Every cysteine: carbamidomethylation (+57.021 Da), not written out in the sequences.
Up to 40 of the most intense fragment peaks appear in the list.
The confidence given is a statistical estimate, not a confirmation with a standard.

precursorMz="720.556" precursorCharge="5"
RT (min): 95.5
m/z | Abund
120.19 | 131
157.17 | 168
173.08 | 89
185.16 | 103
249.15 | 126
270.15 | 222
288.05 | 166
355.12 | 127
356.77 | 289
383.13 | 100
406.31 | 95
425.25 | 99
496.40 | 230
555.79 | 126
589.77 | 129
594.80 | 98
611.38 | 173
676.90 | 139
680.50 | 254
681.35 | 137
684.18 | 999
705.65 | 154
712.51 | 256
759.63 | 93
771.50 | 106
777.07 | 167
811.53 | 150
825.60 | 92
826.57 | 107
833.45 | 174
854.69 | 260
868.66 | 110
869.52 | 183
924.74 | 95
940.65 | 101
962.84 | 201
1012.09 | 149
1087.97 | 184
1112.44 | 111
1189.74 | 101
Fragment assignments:
| m/z | ion |
|---|---|
| 425.25 | y3 |
| 496.40 | y4 |
| 611.38 | y5 |
| 712.51 | y6 |
| 356.77 | y6 2+ |
| 811.53 | y7 |
| 406.31 | y7 2+ |
| 940.65 | y8 |
| 594.80 | y10 2+ |
| 962.84 | y25 3+ |
| 185.16 | b2 |
| 157.17 | a2 or y1-H2O |
| 120.19 | F immonium |
Best match: LAPGDLFDVFRDEATGETPEHITFEVTDAHLR (prob. 0.90)
Mods: none | Molecular formula: C160H240N42O53 | Theoretical neutral mass: 3597.7376 Da | Cleavages seen: 9 of 31 | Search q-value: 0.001 | Residues the ladder does not order: L1-A2, P3-F7, D8-I22, T23-F24, H30-R32

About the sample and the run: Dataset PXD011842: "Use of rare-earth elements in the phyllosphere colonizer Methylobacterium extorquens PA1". This one is from Methylorubrum extorquens PA1. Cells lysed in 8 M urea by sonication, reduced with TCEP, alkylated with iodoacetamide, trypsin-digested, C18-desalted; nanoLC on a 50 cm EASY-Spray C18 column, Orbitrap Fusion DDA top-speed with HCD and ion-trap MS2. Sample conditions: strain: PA1; material: bacterial cells. Enzymatic digestion was performed using trypsin. Fragmentation by HCD; spectra measured on Orbitrap Fusion. Fragments were measured at unit resolution, so match them within 0.5 m/z.